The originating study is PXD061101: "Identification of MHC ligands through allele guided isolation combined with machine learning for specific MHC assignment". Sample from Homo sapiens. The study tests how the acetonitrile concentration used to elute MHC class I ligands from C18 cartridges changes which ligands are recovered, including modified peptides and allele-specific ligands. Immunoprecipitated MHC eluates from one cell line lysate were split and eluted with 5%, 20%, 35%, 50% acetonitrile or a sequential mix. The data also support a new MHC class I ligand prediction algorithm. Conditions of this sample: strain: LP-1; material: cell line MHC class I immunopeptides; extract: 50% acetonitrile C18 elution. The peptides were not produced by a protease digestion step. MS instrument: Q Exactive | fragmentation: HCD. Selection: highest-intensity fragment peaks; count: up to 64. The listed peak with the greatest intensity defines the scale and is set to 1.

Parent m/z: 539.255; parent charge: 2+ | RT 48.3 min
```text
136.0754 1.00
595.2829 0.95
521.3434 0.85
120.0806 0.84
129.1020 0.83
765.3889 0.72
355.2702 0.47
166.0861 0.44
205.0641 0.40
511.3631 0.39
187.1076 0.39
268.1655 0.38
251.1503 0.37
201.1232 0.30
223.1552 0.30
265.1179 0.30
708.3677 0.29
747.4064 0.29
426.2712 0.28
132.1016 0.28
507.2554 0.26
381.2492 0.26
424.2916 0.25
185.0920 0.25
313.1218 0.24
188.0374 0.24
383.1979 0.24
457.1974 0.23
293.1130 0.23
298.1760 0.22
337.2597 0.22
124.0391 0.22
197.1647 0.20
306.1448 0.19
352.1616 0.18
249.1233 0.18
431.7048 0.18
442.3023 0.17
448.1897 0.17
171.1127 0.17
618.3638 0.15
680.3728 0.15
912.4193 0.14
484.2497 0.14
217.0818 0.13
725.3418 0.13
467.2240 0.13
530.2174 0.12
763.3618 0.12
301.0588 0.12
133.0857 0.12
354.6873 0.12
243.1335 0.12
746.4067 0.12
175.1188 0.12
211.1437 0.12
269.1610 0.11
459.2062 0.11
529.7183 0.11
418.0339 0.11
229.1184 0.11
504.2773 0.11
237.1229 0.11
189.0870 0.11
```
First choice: HITDQIGM[Oxidation]F
Assignment confidence: 0.99
Modified residues: oxidation on M8 | Formula: C47H72N12O15S | Calculated mass: 1076.4961 Da | Matched intensity: 33% | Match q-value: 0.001 | Measured neutral mass: 1076.495 Da | Stretches of unproven order: H1-I2, T3-D4
Explained peaks: y1 = 166.0861, y2 = 313.1218, b2 = 251.1503, b4 = 467.2240, b5 = 595.2829, b6 = 708.3677, b6 2+ = 354.6873, b7 = 765.3889, b7 2+ = 383.1979, b8 = 912.4193, y2-CH4SO = 249.1233, y3-CH4SO = 306.1448, y7-CH4SO = 763.3618, a2 = 223.1552, a6 = 680.3728, precursor-CH4SO 2+ = 507.2554, F immonium = 120.0806